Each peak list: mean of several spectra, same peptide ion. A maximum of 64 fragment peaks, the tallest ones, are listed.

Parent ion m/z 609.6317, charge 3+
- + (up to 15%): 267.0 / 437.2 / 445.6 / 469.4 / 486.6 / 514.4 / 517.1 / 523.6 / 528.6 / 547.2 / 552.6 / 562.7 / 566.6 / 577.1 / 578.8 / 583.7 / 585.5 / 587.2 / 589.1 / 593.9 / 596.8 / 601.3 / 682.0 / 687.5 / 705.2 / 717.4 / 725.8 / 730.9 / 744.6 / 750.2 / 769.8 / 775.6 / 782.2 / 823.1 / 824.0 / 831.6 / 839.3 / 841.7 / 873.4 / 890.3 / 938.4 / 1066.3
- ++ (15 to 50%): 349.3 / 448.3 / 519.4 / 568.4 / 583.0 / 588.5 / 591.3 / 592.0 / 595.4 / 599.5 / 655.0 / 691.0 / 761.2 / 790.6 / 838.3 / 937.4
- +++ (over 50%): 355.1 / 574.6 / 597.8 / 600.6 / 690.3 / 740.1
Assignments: 349.3 [y3], 445.6 [y8 2+], 448.3 [y4], 469.4 [b8 2+], 519.4 [y5], 655.0 [b11 2+], 690.3 [b12 2+], 717.4 [y13-H2O 2+], 730.9 [b13-H2O 2+], 740.1 [b13 2+], 761.2 [y7], 790.6 [b14 2+], 838.3 [b7], 839.3 [b7 13C], 890.3 [y8], 937.4 [b8], 938.4 [b8 13C], 1066.3 [b9]
First choice: YPDDISFVENQAVTTK
Match confidence: strong
Competing matches: none found
Molecular formula: C81H123N19O29
Bond coverage: 7 of 15
Source protein: Probable rRNA-processing protein ebp2 (ebp2, O13802)
Protein positions: 109-124
Protein's organism: Schizosaccharomyces pombe

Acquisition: Organism: Schizosaccharomyces pombe. Note that fragmentation was by CID. Fragments were measured at unit resolution, so match them within 0.5 m/z.